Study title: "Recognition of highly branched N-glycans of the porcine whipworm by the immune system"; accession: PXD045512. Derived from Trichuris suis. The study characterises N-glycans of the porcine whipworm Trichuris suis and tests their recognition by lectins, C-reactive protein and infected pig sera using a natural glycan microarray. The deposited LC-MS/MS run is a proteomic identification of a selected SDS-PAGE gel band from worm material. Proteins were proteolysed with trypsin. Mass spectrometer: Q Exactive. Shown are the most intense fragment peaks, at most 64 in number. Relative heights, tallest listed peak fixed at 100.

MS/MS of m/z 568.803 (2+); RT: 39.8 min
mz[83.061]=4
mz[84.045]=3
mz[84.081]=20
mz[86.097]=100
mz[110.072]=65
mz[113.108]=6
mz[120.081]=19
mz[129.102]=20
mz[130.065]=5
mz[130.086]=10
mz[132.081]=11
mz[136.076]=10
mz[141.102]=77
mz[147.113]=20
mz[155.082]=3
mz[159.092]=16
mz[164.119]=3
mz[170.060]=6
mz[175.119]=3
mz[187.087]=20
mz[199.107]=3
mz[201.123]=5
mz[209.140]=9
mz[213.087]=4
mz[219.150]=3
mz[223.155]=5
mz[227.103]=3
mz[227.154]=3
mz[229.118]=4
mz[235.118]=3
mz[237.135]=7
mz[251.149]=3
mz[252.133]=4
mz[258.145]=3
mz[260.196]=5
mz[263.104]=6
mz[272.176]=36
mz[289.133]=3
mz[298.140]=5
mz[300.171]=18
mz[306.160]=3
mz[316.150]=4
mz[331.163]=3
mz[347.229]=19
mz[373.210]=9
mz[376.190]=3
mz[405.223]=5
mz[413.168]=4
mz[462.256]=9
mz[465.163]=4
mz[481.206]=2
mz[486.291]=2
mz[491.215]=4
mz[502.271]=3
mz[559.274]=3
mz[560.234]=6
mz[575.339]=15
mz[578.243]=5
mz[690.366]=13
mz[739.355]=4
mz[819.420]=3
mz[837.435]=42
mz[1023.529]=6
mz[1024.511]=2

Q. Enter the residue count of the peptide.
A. The peptide has 9 residues.

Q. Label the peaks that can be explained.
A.
86.10 → immonium L/I
837.44 → y7
272.18 → a2
84.08 → immonium K-NH3
129.10 → y1-H2O
147.11 → y1
120.08 → immonium F
347.23 → y3
300.17 → b2
159.09 → immonium W
575.34 → y5
690.37 → y6
130.09 → y1-NH3
462.26 → y4
263.10 → int. FD
260.20 → y2
298.14 → int. IDS-H2O
201.12 → int. SL
316.15 → int. IDS
229.12 → int. DI
491.22 → int. FDID
819.42 → y7-H2O
376.19 → int. FDI

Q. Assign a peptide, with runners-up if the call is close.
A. LWFDIDSLK
Assignment confidence: 99%

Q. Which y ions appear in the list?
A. y1, y2, y3, y4, y5, y6 and y7.